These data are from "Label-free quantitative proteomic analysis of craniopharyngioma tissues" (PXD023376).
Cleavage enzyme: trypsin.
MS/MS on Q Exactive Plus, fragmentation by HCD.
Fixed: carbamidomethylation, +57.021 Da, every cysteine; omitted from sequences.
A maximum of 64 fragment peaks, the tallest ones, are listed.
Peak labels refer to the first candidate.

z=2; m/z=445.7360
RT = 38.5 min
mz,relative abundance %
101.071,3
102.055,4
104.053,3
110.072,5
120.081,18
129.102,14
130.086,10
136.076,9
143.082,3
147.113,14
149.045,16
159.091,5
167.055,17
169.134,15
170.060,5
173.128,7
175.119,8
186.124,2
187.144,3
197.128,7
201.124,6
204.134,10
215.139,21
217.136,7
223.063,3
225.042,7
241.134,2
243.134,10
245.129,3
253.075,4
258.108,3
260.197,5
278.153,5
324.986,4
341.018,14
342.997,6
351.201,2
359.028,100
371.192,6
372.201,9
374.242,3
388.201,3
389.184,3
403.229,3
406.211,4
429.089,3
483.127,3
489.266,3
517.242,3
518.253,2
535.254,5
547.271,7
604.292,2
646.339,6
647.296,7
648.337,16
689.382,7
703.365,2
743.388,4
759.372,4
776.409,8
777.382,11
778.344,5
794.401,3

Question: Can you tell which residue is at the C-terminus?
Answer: Lysine, K.

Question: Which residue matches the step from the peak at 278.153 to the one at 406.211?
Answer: A difference of 128.058 is observed; it matches glutamine (Q), residue mass 128.059.

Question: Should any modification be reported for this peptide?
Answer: The answer is no.

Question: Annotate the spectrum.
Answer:
* 147.113 = y1 +K
* 278.153 = y2 +M
* 406.211 = y3 +Q
* 535.254 = y4 +E
* 648.337 = y5 +I
* 777.382 = y6 +E
* 243.134 = b2 +LE
* 129.102 = y1-H2O
* 130.086 = y1-NH3
* 388.201 = y3-H2O
* 389.184 = y3-NH3
* 517.242 = y4-H2O
* 759.372 = y6-H2O
* 215.139 = a2
* 371.192 = int(IEQ)
* 101.071 = immonium Q
* 102.055 = immonium E
* 104.053 = immonium M

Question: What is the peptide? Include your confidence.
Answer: LEIEQMK, 99%
Likely interfering peptide: LSSLDNLK, 2+, precursor 445.25. Ions: b2 201.124, y2 260.197, y3 374.242, y4 489.266, y6 689.382, b7 743.388, y7 776.409